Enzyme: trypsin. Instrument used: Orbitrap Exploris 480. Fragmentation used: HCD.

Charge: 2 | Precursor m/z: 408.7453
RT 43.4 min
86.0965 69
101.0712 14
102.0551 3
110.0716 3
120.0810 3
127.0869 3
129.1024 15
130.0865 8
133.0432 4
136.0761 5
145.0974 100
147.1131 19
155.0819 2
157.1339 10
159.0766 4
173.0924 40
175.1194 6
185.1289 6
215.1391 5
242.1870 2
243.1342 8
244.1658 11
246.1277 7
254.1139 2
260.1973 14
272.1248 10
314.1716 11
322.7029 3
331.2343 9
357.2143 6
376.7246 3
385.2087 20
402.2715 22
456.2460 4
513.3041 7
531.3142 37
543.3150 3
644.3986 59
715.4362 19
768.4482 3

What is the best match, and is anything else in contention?
TAIEAALK
Confidence: very high, 99%
Lower-ranked matches: none in contention

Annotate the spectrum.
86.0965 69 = imm. L/I
101.0712 14 = none
102.0551 3 = imm. E
110.0716 3 = none
120.0810 3 = none
127.0869 3 = none
129.1024 15 = y_1-H2O+
130.0865 8 = y_1-NH3+
133.0432 4 = none
136.0761 5 = none
145.0974 100 = a_2+
147.1131 19 = y_1+
155.0819 2 = b_2-H2O+
157.1339 10 = internal AI-CO
159.0766 4 = none
173.0924 40 = b_2+
175.1194 6 = none
185.1289 6 = internal AI
215.1391 5 = internal IE-CO
242.1870 2 = y_2-H2O+
243.1342 8 = internal IE
244.1658 11 = none
246.1277 7 = none
254.1139 2 = internal EAA-H2O
260.1973 14 = y_2+
272.1248 10 = internal EAA
314.1716 11 = internal AIE
322.7029 3 = y_6++
331.2343 9 = y_3+
357.2143 6 = none
376.7246 3 = none
385.2087 20 = internal AIEA
402.2715 22 = y_4+
456.2460 4 = none
513.3041 7 = y_5-H2O+
531.3142 37 = y_5+
543.3150 3 = none
644.3986 59 = y_6+
715.4362 19 = y_7+
768.4482 3 = none

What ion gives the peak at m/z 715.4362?
m/z 715.4362 is labelled y_7+, which refers to the last 7 residues (AIEAALK), charge 1+.